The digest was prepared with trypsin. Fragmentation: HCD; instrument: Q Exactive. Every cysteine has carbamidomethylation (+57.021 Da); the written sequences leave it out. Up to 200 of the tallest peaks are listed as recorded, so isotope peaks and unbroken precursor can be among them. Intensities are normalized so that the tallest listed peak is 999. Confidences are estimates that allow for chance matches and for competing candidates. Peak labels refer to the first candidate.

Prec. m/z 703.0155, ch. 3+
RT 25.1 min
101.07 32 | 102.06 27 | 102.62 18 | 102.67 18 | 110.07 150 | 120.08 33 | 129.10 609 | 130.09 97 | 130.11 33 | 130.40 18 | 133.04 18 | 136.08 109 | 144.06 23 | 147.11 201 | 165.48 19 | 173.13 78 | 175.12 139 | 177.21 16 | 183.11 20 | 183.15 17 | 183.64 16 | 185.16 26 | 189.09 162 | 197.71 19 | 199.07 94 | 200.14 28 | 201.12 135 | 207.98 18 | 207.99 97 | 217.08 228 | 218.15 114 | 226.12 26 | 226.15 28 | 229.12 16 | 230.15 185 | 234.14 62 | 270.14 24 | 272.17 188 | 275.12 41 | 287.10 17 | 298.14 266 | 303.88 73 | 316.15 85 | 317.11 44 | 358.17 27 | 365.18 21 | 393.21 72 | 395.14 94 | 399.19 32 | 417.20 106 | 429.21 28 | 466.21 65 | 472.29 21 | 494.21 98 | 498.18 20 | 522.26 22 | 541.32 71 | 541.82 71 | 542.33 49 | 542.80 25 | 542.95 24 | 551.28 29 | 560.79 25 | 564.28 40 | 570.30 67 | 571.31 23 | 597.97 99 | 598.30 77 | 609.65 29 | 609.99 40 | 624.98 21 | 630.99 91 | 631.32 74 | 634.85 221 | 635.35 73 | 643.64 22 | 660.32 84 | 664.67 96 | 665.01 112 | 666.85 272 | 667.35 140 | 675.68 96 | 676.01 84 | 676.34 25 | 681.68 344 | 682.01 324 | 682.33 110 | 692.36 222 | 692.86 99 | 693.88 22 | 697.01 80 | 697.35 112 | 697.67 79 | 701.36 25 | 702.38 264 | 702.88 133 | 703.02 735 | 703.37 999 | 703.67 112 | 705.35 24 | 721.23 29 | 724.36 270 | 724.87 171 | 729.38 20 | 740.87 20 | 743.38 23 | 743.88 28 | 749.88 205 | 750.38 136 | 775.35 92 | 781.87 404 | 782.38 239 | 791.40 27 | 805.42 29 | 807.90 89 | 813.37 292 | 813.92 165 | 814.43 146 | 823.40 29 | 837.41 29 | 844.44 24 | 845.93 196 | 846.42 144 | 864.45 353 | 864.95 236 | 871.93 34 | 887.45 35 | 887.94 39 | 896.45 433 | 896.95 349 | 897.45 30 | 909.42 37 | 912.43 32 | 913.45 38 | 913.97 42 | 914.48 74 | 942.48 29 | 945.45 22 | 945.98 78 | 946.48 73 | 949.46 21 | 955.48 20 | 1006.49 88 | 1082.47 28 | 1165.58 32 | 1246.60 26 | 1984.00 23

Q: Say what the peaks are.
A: 147.11: y1 +K, 218.15: y2 +A, 365.18: y3 +M(ox), 1006.49: y9, 666.85: y12^2 +GIR, 724.36: y13^2 +N(deam), 781.87: y14^2 +D, 845.93: y15^2 +K, 896.45: y16^2 +T, 597.97: y16^3, 945.98: y17^2 +V, 630.99: y17^3, 664.67: y18^3 +T, 217.08: b2 +DT, 316.15: b3 +V, 417.20: b4 +T, 660.32: b6 +KD, 775.35: b7 +N(deam), 945.45: b9 +GI, 551.28: b10^2 +R, 743.38: b14^2, 807.90: b15^2 +E, 871.93: b16^2 +Q, 129.10: y1-H2O, 130.09: y1-NH3, 200.14: y2-H2O, 201.12: y2-NH3, 634.85: y12-CH4SO^2, 692.36: y13-CH4SO^2, 749.88: y14-CH4SO^2, 813.92: y15-CH4SO^2, 837.41: y15-NH3^2, 864.45: y16-CH4SO^2, 887.45: y16-H2O^2, 199.07: b2-H2O, 298.14: b3-H2O, 399.19: b4-H2O, 189.09: a2, 697.01: parent-H2O^3, 697.35: parent-NH3^3, 703.02: parent^3, 230.15: int TK, 101.07: immonium Q, 102.06: immonium E, 130.11: y1-H2O M+1, 598.30: y16^3 M+1, 631.32: y17^3 M+1, 635.35: y12-CH4SO^2 M+1, 665.01: y18^3 M+1, 667.35: y12^2 M+1, 692.86: y13-CH4SO^2 M+1, 724.87: y13^2 M+1, 743.88: b14^2 M+1, 750.38: y14-CH4SO^2 M+1, 782.38: y14^2 M+1, 814.43: y15-CH4SO^2 M+1, 846.42: y15^2 M+1, 864.95: y16-CH4SO^2 M+1, 887.94: y16-H2O^2 M+1, 896.95: y16^2 M+1, 897.45: y16^2 M+2, 946.48: y17^2 M+1

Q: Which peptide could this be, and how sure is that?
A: DTVTKDN(deam)GIRPSSLEQM(ox)AK [confident]